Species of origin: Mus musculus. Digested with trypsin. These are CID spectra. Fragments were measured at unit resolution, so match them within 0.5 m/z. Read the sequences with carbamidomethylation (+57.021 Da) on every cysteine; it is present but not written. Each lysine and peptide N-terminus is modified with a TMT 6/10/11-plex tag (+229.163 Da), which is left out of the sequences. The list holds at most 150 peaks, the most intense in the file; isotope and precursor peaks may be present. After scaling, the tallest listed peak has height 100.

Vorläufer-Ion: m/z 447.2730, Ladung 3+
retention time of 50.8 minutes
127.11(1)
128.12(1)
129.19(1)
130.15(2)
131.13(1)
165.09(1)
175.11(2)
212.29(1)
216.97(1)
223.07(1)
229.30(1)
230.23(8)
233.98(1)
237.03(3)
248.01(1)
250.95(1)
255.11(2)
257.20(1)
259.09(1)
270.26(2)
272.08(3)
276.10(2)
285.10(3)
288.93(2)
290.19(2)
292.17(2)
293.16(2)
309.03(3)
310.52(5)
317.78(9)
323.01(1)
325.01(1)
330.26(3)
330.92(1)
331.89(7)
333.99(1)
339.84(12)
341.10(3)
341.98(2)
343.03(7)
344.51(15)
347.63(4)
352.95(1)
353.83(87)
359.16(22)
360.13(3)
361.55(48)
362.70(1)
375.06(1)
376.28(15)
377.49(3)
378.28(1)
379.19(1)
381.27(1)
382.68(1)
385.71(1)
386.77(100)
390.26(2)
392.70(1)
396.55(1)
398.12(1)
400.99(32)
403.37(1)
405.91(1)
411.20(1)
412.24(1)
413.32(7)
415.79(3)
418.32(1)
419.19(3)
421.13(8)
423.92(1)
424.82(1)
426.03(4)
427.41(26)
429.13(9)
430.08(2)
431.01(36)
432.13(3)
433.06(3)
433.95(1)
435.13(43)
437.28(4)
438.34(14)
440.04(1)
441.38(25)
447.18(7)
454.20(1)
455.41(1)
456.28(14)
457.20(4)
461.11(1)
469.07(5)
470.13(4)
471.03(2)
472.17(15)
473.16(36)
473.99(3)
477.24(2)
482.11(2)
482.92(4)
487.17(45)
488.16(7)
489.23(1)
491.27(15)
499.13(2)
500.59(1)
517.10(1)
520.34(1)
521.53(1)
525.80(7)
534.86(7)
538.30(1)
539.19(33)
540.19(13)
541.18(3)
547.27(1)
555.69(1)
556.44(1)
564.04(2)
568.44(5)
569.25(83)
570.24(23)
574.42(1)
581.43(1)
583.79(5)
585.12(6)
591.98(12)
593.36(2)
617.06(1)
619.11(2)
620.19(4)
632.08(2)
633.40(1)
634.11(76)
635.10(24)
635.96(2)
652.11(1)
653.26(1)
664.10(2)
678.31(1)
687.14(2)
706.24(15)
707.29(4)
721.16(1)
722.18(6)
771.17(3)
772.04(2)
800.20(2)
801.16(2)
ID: LLLHFQSPR
Conf.: confident
Close rivals: nothing close
Calculated monoisotopic mass: 1338.7975 Da
Matched intensity: 44%
Bond coverage: 8 of 8
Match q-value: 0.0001
Protein: Seizure 6-like protein 2 (Sez6l2, Q4V9Z5)
Residues: 264-272
Protein's organism: Mus musculus
Residues the ladder does not order: none
Marked peaks:
mz,ion
175.11,y1
272.08,y2
317.78,y5^2
341.10,y3-H2O
343.03,b1
353.83,b4^2
359.16,y3
360.13,y3 isotope
427.41,b5^2
438.34,b2-H2O
441.38,parent-H2O^3
456.28,b2
457.20,b2 isotope
487.17,y4
488.16,y4 isotope
491.27,b6^2
569.25,b3
570.24,b3 isotope
634.11,y5
635.10,y5 isotope
706.24,b4
707.29,b4 isotope
771.17,y6
772.04,y6 isotope